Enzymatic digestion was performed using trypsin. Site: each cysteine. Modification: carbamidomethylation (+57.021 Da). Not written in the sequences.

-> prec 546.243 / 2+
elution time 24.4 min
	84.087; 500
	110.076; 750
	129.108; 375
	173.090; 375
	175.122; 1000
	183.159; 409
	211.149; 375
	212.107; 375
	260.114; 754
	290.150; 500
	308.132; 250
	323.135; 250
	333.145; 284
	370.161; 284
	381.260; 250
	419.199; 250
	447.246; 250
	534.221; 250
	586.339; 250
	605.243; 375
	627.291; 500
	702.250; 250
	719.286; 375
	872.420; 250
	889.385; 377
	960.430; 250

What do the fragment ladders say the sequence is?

With a charge of 2+, the precursor at m/z 546.243 amounts to 1090.471 Da as a neutral molecule.

y-ion series, C-terminus onward, starting at 19.018 (water plus a proton):
y1 175.122: +156.104 = R
y2 290.150: +115.028 = D
y4 534.221: +244.071 = a gap consistent with D + E, or M(+15.99) + P
y5 605.243: +71.022 = A
y6 719.286: +114.043 = N
y8 889.385: +170.099 = a gap consistent with A + V, or G + L/I
y9 960.430: +71.045 = A
Intact peptide (MH+) less the final y ion: 131.05 = M

Together the steps give MA(170.099 Da)NA(244.071 Da)DR, with each open stretch written as its mass.

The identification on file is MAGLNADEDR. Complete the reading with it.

GL accounts for the 170.099 gap (calc. 170.106).
DE accounts for the 244.071 gap (calc. 244.070).
The whole peptide comes to 1090.471 Da, against 1090.471 measured.

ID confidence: 99%
Peak identities:
mz,ion
175.12,y1
290.15,y2
534.22,y4
605.24,y5
702.25,y6-NH3
719.29,y6
889.39,y8
960.43,y9